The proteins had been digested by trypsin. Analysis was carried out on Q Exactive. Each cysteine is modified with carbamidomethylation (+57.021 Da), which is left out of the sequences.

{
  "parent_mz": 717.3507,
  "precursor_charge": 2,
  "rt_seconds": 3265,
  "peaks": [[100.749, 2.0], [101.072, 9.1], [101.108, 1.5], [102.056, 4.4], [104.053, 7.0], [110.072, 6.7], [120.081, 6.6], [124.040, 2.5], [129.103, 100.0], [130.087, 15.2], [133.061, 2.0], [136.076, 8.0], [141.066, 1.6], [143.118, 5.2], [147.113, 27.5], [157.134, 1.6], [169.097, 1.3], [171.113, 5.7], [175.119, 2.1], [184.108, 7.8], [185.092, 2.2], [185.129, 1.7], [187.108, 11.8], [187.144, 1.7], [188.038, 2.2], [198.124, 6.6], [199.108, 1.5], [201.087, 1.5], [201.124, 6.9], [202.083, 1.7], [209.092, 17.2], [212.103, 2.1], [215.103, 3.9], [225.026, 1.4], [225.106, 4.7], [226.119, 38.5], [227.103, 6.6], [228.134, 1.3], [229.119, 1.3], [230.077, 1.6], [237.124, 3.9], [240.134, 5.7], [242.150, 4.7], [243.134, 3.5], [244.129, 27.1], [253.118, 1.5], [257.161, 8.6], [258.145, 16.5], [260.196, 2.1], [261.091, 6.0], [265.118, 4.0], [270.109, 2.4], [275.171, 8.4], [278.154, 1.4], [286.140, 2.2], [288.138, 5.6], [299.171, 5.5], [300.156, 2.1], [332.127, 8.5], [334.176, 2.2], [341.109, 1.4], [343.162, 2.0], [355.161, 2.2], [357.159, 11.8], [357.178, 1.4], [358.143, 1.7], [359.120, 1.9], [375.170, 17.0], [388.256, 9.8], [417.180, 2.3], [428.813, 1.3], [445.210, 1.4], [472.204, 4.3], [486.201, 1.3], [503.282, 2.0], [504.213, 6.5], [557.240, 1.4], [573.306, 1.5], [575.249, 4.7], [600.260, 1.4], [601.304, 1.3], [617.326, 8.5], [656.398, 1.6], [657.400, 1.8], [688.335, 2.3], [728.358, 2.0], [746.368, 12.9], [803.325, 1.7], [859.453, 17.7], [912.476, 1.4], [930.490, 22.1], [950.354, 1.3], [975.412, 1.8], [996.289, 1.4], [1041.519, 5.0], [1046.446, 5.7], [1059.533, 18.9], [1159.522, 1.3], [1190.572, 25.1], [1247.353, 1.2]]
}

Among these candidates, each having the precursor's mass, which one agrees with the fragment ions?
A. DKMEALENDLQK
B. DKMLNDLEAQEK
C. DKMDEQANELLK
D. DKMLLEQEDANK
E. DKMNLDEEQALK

Selected: A, DKMEALENDLQK. b and y ions matched to peaks: 17 for A, 5 for B, 6 for C, 6 for D and 7 for E.

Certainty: 99%
Peak labels: 101.072 Q immonium, 101.108 K immonium, 102.056 E immonium, 104.053 M immonium, 129.103 y1-H2O, 130.087 y1-NH3, 147.113 y1, 157.134 internal AL-CO, 185.129 internal AL, 201.087 internal EA, 201.124 internal DL-CO, 202.083 internal ND-CO, 226.119 b2-H2O, 227.103 b2-NH3, 229.119 internal DL, 230.077 internal ND, 242.150 internal LQ, 243.134 internal LE, 244.129 b2, 257.161 y2-H2O, 258.145 y2-NH3, 261.091 internal ME, 275.171 y2, 332.127 internal MEA, 341.109 internal END-H2O, 343.162 internal NDL, 357.159 b3-H2O, 357.178 internal LEN, 358.143 b3-NH3, 359.120 internal END, 375.170 b3, 388.256 y3, 445.210 internal MEAL, 472.204 internal LEND, 486.201 b4-H2O, 503.282 y4, 504.213 b4, 557.240 b5-H2O, 575.249 b5, 617.326 y5, 688.335 b6, 728.358 y6-H2O, 746.368 y6, 859.453 y7, 912.476 y8-H2O, 930.490 y8, 1041.519 y9-H2O, 1046.446 b9, 1059.533 y9, 1159.522 b10, 1190.572 y10